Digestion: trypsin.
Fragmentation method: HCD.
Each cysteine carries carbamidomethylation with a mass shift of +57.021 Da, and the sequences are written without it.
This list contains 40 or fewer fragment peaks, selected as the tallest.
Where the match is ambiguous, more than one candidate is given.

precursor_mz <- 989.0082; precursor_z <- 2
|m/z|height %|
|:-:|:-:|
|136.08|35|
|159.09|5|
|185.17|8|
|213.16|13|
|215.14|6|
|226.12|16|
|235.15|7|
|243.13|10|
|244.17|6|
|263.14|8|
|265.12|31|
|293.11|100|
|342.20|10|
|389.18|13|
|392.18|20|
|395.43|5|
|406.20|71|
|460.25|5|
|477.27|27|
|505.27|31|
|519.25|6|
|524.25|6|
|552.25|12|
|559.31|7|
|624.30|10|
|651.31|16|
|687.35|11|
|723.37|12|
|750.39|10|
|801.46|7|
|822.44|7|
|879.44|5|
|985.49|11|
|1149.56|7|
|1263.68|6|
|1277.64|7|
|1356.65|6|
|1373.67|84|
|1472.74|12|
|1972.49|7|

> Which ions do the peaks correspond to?
y5: 624.30
y6 +V: 723.37
y7 +V: 822.44
y8 +Y: 985.49
y11 +PQY: 1373.67
y11²⁺: 687.35
y12 +V: 1472.74
b2 +YE: 293.11
b3 +L: 406.20
b4 +V: 505.27
y11-NH3: 1356.65
a2: 265.12
a4: 477.27
internal LV-CO: 185.17
internal LV: 213.16
internal EL-CO: 215.14
internal PQ: 226.12
internal YV-CO: 235.15
internal EL: 243.13
internal YV: 263.14
internal ELV: 342.20
internal PQY: 389.18
internal PQYY: 552.25
internal PQYYV: 651.31
Y immonium: 136.08

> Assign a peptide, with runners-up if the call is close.
YELVVPQYYVVENFSK
Conf.: 0.99

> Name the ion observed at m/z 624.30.
Assignment for m/z 624.30: y5, i.e. the last 5 residues (ENFSK), charge 1+.

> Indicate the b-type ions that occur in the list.
b2, b3 and b4.

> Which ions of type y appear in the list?
y5, y6, y7, y8, y11 and y12.

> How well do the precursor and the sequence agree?
Error in ppm: +4.4 (calculated m/z 989.0038).